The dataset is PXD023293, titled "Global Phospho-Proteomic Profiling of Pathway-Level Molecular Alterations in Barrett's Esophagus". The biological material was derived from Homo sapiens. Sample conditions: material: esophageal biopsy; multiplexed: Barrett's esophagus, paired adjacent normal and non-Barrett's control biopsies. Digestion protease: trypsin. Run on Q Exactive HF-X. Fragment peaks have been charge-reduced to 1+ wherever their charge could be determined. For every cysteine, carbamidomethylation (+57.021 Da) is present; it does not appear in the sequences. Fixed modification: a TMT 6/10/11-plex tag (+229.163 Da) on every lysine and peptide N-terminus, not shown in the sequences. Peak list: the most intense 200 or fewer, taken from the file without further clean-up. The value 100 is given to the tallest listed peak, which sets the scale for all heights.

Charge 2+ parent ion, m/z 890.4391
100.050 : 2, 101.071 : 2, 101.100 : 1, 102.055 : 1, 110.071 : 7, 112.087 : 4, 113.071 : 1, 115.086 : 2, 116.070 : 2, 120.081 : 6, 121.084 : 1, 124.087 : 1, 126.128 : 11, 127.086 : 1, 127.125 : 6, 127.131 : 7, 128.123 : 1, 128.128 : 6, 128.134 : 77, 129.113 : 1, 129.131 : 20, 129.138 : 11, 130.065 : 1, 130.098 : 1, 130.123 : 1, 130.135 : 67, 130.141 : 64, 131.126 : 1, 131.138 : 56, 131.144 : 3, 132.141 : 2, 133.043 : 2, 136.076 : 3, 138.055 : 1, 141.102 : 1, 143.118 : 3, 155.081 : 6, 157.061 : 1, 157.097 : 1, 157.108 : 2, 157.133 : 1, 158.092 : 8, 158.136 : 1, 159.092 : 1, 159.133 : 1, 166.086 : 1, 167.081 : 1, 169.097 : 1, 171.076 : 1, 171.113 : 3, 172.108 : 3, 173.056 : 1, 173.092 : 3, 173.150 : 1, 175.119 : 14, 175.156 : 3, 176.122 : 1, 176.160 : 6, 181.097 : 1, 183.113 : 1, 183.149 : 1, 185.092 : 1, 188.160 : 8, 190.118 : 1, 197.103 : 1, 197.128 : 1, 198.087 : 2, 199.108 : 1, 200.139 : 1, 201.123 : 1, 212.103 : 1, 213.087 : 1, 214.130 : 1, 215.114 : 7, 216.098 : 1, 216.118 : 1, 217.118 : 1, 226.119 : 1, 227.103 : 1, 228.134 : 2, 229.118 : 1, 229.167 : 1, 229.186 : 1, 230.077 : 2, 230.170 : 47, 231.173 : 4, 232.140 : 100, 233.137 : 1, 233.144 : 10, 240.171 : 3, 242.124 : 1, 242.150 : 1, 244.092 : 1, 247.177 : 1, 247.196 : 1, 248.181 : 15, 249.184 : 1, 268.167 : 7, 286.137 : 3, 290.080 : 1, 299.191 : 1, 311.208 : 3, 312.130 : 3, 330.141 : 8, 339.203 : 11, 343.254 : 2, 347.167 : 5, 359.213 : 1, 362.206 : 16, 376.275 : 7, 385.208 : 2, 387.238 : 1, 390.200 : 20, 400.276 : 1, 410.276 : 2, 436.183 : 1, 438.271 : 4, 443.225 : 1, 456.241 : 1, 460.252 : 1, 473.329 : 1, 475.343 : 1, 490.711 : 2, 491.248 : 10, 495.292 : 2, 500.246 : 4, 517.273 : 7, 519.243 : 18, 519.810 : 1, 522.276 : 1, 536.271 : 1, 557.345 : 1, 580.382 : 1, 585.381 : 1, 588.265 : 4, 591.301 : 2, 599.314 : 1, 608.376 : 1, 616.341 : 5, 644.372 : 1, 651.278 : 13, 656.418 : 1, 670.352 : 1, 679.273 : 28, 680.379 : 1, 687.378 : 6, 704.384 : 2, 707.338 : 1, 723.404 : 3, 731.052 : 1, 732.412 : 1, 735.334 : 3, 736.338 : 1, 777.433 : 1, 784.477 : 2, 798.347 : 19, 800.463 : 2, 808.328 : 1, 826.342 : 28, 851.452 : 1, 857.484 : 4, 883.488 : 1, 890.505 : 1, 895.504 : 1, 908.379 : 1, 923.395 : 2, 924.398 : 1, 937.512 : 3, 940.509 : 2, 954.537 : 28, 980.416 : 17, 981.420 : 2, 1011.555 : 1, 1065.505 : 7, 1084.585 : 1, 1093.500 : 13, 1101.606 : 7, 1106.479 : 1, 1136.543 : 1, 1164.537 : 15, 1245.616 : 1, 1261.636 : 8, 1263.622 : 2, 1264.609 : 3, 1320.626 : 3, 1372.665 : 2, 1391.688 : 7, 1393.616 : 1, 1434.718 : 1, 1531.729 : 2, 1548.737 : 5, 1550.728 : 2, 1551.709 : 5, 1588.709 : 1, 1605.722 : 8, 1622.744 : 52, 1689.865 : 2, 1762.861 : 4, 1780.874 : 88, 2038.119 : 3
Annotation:
175.119 → y1
232.140 → y2
347.167 → y3
460.252 → y4
517.273 → y5
616.341 → y6
687.378 → y7
800.463 → y8
857.484 → y9
954.537 → y10
1101.606 → y11
1261.636 → y12
390.200 → b1
519.243 → b2
679.273 → b3
826.342 → b4
923.395 → b5
980.416 → b6
1093.500 → b7
1164.537 → b8
1320.626 → b10
1548.737 → b12
157.108 → y1-H2O
158.092 → y1-NH3
214.130 → y2-H2O
215.114 → y2-NH3
330.141 → y3-NH3
443.225 → y4-NH3
500.246 → y5-NH3
599.314 → y6-NH3
670.352 → y7-NH3
937.512 → y10-NH3
1084.585 → y11-NH3
1372.665 → y13-H2O
808.328 → b4-H2O
362.206 → a1
491.248 → a2
651.278 → a3
798.347 → a4
1065.505 → a7
1136.543 → a8
127.086 → int(PG-CO)
143.118 → int(GL-CO)
155.081 → int(PG)
157.097 → int(VG)
171.113 → int(GL)
173.056 → int(DG)
201.123 → int(LD-CO)
228.134 → int(AVG)
229.118 → int(LD)
242.150 → int(GLA)
268.167 → int(PGL)
290.080 → int(EC)
339.203 → int(PGLA)
385.208 → int(VGLD)
438.271 → int(PGLAV)
495.292 → int(PGLAVG)
102.055 → immonium E
112.087 → immonium R-NH3
120.081 → immonium F
129.113 → immonium R
133.043 → immonium C(cam)
230.170 → cleaved tag
126.128 → tag reporter
127.125 → tag reporter
127.131 → tag reporter
128.123 → tag reporter
128.128 → tag reporter
128.134 → tag reporter
129.131 → tag reporter
129.138 → tag reporter
130.135 → tag reporter
130.141 → tag reporter
131.138 → tag reporter
131.144 → tag reporter
121.084 → immonium F iso1
132.141 → tag reporter iso1
176.122 → y1 iso1
216.118 → y2-NH3 iso1
231.173 → cleaved tag iso1
233.144 → y2 iso1
924.398 → b5 iso1
981.420 → b6 iso1
Rank 1: CECFPGLAVGLDGR
Estimated probability: 0.99
Other possibilities: n/a
Mods: only the fixed ones; Elemental formula: C73[13C]4H123N20[15N]O23S2; Calculated mass: 1778.8647 Da; Cleavages seen: 13 of 13; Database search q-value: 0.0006; From protein: Fibrillin-1 (FBN1, P35555); Organism: Homo sapiens; Precursor neutral mass: 1778.864 Da; Order taken from the database: none